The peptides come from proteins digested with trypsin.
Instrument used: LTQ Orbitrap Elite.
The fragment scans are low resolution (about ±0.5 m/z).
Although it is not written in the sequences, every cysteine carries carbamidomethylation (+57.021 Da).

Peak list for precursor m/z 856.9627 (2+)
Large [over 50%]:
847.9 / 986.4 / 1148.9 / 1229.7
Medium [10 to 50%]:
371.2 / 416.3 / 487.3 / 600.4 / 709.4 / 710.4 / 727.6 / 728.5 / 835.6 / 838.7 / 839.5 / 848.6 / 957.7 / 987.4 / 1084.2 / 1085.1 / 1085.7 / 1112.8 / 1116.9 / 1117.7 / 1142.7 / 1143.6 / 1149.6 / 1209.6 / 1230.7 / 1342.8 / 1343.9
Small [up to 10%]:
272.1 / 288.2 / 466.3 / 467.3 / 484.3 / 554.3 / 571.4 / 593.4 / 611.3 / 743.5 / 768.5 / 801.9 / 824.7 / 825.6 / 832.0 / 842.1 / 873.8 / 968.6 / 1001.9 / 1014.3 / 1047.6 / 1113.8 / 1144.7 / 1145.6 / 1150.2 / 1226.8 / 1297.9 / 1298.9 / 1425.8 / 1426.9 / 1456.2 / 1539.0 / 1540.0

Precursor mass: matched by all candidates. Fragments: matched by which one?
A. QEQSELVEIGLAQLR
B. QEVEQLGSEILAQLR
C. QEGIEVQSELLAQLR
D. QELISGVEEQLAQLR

QELISGVEEQLAQLR, choice D. How many b and y ions match? 11 for A, 14 for B, 12 for C and 20 for D.

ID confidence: very high, 99%
Matched peaks: 288.2 is y2+; 416.3 is y3+; 487.3 is y4+; 600.4 is y5+; 728.5 is y6+; 986.4 is y8+; 1085.7 is y9+; 1142.7 is y10+; 1229.7 is y11+; 1342.8 is y12+; 371.2 is b3+; 484.3 is b4+; 571.4 is b5+; 727.6 is b7+; 1425.8 is b13+; 1539.0 is b14+; 466.3 is b4-H2O+; 467.3 is b4-NH3+; 554.3 is b5-NH3+; 611.3 is b6-NH3+; 709.4 is b7-H2O+; 1209.6 is b11-NH3+; 710.4 is b7-NH3+ or y6-H2O+; 839.5 is b8-NH3+ or y7-H2O+; 847.9 is precursor-H2O++; 987.4 is y8+ iso1; 1143.6 is y10+ iso1; 1230.7 is y11+ iso1; 1343.9 is y12+ iso1; 1426.9 is b13+ iso1; 1540.0 is b14+ iso1